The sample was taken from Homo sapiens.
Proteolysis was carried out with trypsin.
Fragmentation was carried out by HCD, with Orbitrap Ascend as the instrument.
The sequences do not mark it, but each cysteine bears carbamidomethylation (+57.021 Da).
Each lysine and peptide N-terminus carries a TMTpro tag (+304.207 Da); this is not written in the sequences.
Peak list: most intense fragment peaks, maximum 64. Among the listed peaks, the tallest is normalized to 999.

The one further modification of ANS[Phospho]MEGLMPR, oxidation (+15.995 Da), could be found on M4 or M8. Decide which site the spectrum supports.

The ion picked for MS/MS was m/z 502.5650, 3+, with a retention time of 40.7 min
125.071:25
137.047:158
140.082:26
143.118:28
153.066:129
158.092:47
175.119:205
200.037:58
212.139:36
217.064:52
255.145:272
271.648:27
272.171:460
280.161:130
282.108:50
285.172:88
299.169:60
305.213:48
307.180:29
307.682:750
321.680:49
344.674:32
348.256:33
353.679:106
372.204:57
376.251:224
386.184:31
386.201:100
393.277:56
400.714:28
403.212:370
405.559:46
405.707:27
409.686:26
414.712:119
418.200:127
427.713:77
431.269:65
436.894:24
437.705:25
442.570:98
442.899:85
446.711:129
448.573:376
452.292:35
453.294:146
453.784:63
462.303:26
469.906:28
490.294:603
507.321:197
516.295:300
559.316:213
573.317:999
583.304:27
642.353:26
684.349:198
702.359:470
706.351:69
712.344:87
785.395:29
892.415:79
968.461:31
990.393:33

The observation of y_3 at 403.212, y_5 at 573.317 and y_6 at 702.359 is consistent with M4 and inconsistent with M8. Site assignment: M4 (ANS[Phospho]M[Oxidation]EGLMPR).

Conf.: high
Peak assignments: y_5 = 573.317, b_2 = 490.294, y_6 = 702.359, y_2 = 272.171, y_3 = 403.212, y_4 = 516.295, y_2-17 = 255.145, b_1 = 376.251, b_3-98 = 559.316, y_1 = 175.119, y_6-18 = 684.349, b_6-98 = 892.415, b_4-98 = 706.351, whole tag = 305.213, y_1-17 = 158.092, b_6 = 990.393, a_1 = 348.256, y_3-17 = 386.184, y_7-64 = 785.395, parent-98^3+ = 469.906, a_2 = 462.303